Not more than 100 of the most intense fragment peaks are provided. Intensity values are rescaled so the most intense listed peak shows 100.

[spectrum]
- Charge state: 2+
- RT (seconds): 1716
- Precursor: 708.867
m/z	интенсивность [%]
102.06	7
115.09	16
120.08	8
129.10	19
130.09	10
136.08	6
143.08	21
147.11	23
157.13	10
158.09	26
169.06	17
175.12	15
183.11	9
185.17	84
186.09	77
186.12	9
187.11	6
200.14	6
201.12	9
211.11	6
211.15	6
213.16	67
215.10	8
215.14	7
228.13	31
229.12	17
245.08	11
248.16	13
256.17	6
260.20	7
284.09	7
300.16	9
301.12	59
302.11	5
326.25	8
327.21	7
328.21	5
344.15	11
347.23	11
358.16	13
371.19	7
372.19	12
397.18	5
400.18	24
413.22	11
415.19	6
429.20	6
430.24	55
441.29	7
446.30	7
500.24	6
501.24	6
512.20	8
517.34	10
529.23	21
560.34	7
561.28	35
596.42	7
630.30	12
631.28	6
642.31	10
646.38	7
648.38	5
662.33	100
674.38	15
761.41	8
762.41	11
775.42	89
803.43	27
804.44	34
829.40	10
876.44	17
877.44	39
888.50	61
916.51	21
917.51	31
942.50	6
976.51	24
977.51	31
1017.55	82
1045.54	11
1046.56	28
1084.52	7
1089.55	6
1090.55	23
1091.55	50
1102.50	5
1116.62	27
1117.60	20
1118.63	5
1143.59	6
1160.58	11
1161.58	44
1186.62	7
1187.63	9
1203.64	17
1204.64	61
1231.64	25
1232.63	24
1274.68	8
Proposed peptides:
1) NADVELITMPSAR (99%)
Monoisotopic mass: 1415.7079 Da
Backbone bonds with an ion: 9 of 12
Protein match: Oligopeptide/dipeptide ABC transporter, periplasmic oligopeptide/dipeptide-binding protein (DVU_0169, Q72FP4)
Residues: 262-274
Observed mass: 1415.719 Da
Residues the ladder does not order: N1-A2, P10-A12
Fragment ions: E immonium = 102.06, a2 = 158.09, b2-17 = 169.06, y1 = 175.12, b2 = 186.09, b3-17 = 284.09, b3 = 301.12, int DVE = 344.15, a4 = 372.19, b4 = 400.18, y4-17 = 413.22, int ADVE = 415.19, y4 = 430.24, a5 = 501.24, b5-17 = 512.20, b5 = 529.23, y5 = 561.28, b6 = 642.31, y6 = 662.33, y7 = 775.42, y8 = 888.50, y9 = 1017.55, y10 = 1116.62, y11 = 1231.64
Probably mixed in: LVLNVDDEGIVTK [z=2] - y1 = 147.11, b2 = 213.16, y2 = 248.16, b3 = 326.25, y3 = 347.23, y5 = 517.34, y6 = 646.38, y7 = 761.41, y8 = 876.44, y10 = 1089.55

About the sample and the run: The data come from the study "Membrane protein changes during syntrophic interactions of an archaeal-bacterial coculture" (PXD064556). Species in the dataset: Nitratidesulfovibrio vulgaris str. Hildenborough and Methanococcus maripaludis S2. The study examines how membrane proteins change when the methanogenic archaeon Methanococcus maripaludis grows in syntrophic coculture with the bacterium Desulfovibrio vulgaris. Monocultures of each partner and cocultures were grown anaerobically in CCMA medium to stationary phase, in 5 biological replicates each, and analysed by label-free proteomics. The sample: material: whole cells; medium: CCMA medium, anaerobic, 37 °C; time: stationary phase. Proteins were proteolysed with trypsin. Mass spectrometer: Orbitrap Exploris 480. Fragmentation method: HCD.